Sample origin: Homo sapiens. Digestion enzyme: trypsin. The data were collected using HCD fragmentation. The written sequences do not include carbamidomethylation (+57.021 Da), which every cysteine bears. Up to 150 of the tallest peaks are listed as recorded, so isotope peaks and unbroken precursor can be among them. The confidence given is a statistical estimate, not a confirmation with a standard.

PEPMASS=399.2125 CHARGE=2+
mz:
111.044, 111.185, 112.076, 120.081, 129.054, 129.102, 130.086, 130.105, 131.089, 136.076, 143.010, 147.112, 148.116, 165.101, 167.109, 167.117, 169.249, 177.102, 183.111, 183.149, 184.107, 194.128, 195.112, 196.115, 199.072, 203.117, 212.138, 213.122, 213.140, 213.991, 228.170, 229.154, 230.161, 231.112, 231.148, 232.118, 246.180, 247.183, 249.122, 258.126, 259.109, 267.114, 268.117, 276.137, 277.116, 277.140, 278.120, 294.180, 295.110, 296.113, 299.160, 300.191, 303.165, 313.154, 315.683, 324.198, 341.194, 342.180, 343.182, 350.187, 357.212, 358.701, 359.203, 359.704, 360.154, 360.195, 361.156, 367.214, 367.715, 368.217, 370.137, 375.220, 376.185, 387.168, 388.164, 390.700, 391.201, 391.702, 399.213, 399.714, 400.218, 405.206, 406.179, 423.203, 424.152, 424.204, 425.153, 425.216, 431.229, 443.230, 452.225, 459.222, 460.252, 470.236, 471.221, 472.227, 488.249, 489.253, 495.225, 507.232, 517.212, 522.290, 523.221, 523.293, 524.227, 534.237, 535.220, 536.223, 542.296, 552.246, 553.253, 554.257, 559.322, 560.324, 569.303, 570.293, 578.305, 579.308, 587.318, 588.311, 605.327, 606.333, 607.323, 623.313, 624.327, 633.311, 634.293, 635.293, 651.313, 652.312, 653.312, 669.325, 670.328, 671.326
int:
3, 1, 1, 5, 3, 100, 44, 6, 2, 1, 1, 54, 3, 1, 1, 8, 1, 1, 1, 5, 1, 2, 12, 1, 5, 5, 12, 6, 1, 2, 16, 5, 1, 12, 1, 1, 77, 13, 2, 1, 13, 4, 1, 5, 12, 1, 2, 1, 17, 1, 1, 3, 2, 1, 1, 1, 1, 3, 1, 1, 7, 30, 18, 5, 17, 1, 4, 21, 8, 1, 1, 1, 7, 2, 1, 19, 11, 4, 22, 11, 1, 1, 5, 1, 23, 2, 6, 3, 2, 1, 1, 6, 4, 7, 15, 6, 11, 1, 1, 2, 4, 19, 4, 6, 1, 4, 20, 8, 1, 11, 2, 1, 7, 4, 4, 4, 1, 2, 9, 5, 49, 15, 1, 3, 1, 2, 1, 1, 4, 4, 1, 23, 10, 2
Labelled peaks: 147.11 -> y1 +K, 246.18 -> y2 +V, 375.22 -> y3 +E, 522.29 -> y4 +F, 669.33 -> y5 +M(ox), 276.14 -> b2 +KM(ox), 423.20 -> b3 +F, 552.25 -> b4 +E, 651.31 -> b5 +V, 129.10 -> y1-H2O, 130.09 -> y1-NH3, 228.17 -> y2-H2O, 229.15 -> y2-NH3, 357.21 -> y3-H2O, 605.33 -> y5-CH4SO, 212.14 -> b2-CH4SO, 258.13 -> b2-H2O, 259.11 -> b2-NH3, 359.20 -> b3-CH4SO, 406.18 -> b3-NH3, 488.25 -> b4-CH4SO, 534.24 -> b4-H2O, 535.22 -> b4-NH3, 587.32 -> b5-CH4SO, 634.29 -> b5-NH3, 367.21 -> prec-CH4SO(2+), 390.70 -> prec-NH3(2+), 399.21 -> prec(2+), 376.19 -> int FEV, 424.15 -> int M(ox)FE, 523.22 -> int M(ox)FEV, 120.08 -> immonium F, 130.11 -> y1-H2O+i, 131.09 -> y1-NH3+i, 148.12 -> y1+i, 213.14 -> b2-CH4SO+i, 247.18 -> y2+i, 277.14 -> b2+i, 367.72 -> prec-CH4SO(2+)+i, 368.22 -> prec-CH4SO(2+)+2i, 391.20 -> prec-NH3(2+)+i, 391.70 -> prec-NH3(2+)+2i, 399.71 -> prec(2+)+i, 400.22 -> prec(2+)+2i, 425.15 -> int M(ox)FE+i, 489.25 -> b4-CH4SO+i, 523.29 -> y4+i, 524.23 -> int M(ox)FEV+i, 536.22 -> b4-NH3+i, 553.25 -> b4+i, 554.26 -> b4+2i, 606.33 -> y5-CH4SO+i, 635.29 -> b5-NH3+i, 670.33 -> y5+i, 671.33 -> y5+2i
Possible peptides:
  KM(ox)FEVK (firm)
Modifications: oxidation on M2 | Error: -6.1 ppm | Backbone bonds with an ion: 5 of 5 | Neutral mass: 796.410 Da